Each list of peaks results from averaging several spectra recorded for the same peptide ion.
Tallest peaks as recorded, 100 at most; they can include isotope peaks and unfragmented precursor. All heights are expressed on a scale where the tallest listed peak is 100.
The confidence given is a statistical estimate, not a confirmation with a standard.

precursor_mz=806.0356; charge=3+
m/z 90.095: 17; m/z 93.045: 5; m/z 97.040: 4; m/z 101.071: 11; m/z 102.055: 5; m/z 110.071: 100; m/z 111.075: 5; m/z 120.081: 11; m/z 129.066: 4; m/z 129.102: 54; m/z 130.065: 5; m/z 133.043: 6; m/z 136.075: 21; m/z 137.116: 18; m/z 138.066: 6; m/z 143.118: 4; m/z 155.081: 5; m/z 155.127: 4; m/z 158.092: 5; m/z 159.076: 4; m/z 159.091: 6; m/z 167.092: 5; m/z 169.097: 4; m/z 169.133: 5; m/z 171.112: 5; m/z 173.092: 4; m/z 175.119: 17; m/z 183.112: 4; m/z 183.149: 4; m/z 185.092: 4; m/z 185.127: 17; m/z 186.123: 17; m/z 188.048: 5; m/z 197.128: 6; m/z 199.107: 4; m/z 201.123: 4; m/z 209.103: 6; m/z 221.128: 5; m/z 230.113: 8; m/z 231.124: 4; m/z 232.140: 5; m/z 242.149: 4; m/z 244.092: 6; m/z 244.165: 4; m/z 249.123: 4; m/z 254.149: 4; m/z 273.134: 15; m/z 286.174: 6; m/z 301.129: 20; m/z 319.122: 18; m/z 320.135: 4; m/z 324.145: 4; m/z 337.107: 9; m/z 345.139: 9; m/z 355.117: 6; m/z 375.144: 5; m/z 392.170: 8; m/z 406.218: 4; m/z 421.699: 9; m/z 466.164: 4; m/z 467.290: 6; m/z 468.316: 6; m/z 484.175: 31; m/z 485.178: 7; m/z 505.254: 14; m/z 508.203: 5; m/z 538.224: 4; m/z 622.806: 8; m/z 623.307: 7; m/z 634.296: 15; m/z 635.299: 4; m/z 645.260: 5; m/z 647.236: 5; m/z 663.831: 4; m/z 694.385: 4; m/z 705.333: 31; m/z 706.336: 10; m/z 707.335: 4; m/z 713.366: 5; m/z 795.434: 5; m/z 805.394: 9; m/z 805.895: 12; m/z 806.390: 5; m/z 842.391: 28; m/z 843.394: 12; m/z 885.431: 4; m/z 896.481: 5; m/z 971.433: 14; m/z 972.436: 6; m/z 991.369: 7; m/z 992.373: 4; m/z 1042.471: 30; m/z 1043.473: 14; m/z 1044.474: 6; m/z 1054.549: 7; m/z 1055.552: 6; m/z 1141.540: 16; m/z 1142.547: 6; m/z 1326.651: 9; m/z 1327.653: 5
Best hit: C[+57.0215]WHYTQDVGKVAEHAEIC[+57.0215]GR
Assignment confidence: secure
Formula: C103H154N32O32S2 | Bonds covered: 14 of 19 | Taxon: Escherichia coli | Order not fixed by the main ion series: C1-H3, T5-D7, G9-K10
Interpreted peaks: 175.119 is y1; 232.140 is y2; 392.170 is y3; 505.254 is y4; 634.296 is y5; 705.333 is y6; 842.391 is y7; 421.699 is y7++; 971.433 is y8; 1042.471 is y9; 1141.540 is y10; 1326.651 is y12; 663.831 is y12++; 713.366 is y13++; 885.431 is y16++; 484.175 is b3; 647.236 is b4; 991.369 is b7; 158.092 is y1-NH3; 375.144 is y3-NH3; 466.164 is b3-H2O; 133.043 is a1; 319.122 is a2; 143.118 is internal-VA-CO; 171.112 is internal-VA; 186.123 is internal-GK; 209.103 is internal-HA; 230.113 is internal-TQ; 244.092 is internal-QD; 273.134 is internal-HY-CO; 301.129 is internal-HY; 324.145 is internal-WH; 345.139 is internal-TQD; 508.203 is internal-YTQD; 101.071 is imm Q; 102.055 is imm E; 110.071 is imm H; 136.075 is imm Y; 159.091 is imm W; 111.075 is imm H isotope; 485.178 is b3 isotope; 635.299 is y5 isotope; 706.336 is y6 isotope; 707.335 is y6 2nd isotope; 843.394 is y7 isotope; 972.436 is y8 isotope; 992.373 is b7 isotope; 1043.473 is y9 isotope; 1044.474 is y9 2nd isotope; 1142.547 is y10 isotope; 1327.653 is y12 isotope

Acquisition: This sample is of Escherichia coli origin. Fragmented by HCD.